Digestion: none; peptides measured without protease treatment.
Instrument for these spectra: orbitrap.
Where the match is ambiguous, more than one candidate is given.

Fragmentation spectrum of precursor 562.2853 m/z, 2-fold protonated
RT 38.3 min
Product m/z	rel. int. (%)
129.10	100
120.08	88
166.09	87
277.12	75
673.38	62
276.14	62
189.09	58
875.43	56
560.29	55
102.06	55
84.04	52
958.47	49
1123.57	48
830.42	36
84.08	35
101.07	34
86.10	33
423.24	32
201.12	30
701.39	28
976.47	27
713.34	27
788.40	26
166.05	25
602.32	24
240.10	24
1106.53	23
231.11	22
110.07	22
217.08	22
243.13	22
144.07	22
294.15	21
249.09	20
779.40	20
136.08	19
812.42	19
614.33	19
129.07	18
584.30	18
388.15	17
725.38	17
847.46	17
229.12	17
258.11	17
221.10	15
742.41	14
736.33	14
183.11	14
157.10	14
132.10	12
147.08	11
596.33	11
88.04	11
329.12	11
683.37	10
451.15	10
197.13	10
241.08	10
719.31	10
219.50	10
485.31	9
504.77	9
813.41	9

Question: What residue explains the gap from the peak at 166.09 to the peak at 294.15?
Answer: The separation is 128.06, consistent with glutamine (Q) at residue mass 128.06.

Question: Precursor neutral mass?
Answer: The m/z less the proton mass (1.00728), all multiplied by 2, is 1122.556 Da.

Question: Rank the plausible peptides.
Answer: DTKKEVEQF [very high]

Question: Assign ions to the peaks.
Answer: {"immonium E-H2O": 84.04, "immonium K-NH3": 84.08, "a1": 88.04, "immonium Q": 101.07, "immonium E": 102.06, "immonium F": 120.08, "y1": 166.09, "a2": 189.09, "b2": 217.08, "y2-H2O": 276.14, "y2-NH3": 277.12, "y2": 294.15, "int(KKEV)": 485.31, "y8++": 504.77, "b5-H2O": 584.30, "b5": 602.32, "b6-H2O": 683.37, "b6": 701.39, "y6": 779.40, "b7-H2O": 812.42, "b7-NH3": 813.41, "b7": 830.42, "prec": 1123.57}

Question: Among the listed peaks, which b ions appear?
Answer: b2, b5, b6 and b7.

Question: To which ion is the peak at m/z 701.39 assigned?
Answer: At m/z 701.39 the ion is b6, which denotes the first 6 residues (DTKKEV), charge 1+.